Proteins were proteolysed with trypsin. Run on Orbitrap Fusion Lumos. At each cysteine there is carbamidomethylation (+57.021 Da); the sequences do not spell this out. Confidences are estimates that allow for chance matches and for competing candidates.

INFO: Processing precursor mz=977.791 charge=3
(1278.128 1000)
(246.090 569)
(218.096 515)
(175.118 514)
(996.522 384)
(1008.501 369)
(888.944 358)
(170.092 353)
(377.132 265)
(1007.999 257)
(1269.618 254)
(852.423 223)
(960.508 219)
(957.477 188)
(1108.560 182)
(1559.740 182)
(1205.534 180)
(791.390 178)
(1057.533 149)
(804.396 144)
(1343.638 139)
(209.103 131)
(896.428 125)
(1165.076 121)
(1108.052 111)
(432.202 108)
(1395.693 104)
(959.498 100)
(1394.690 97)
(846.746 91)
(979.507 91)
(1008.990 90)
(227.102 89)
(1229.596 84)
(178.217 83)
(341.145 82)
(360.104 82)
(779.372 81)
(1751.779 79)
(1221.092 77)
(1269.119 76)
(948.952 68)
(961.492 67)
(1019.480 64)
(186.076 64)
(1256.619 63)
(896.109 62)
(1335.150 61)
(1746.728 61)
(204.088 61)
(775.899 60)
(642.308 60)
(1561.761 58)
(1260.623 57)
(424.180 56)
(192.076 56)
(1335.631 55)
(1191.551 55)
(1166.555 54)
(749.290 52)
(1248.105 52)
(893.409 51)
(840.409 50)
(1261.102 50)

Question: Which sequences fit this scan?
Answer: NMMPENTVTHPERPWDQGGITHLDR (very high)

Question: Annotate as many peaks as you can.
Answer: 1278.128 -> y22²⁺, 246.090 -> b2, 218.096 -> a2, 175.118 -> y1, 996.522 -> y9, 1008.501 -> y17²⁺+i, 888.944 -> y15²⁺, 377.132 -> b3, 1007.999 -> y17²⁺, 1269.618 -> y22-NH3²⁺, 852.423 -> y22³⁺, 957.477 -> y16²⁺, 1108.560 -> y19²⁺+i, 1057.533 -> y18²⁺, 1343.638 -> y23²⁺, 1165.076 -> y20²⁺, 1108.052 -> y19²⁺, 1395.693 -> y12+i, 1394.690 -> y12, 979.507 -> y9-NH3, 227.102 -> int(PE), 1229.596 -> y21²⁺, 341.145 -> int(PEN), 360.104 -> b3-NH3, 1221.092 -> y21-NH3²⁺, 1269.119 -> y22-H2O²⁺, 948.952 -> y16-NH3²⁺, 1335.150 -> y23-NH3²⁺, 775.899 -> y13²⁺, 642.308 -> int(PENTVT), 840.409 -> y14²⁺
Looks chimeric with: AHFDYDPSDDPYVPCR [z=2] - 209.103 -> b2, 432.202 -> y3, 749.290 -> b6, 791.390 -> y6, 1205.534 -> y10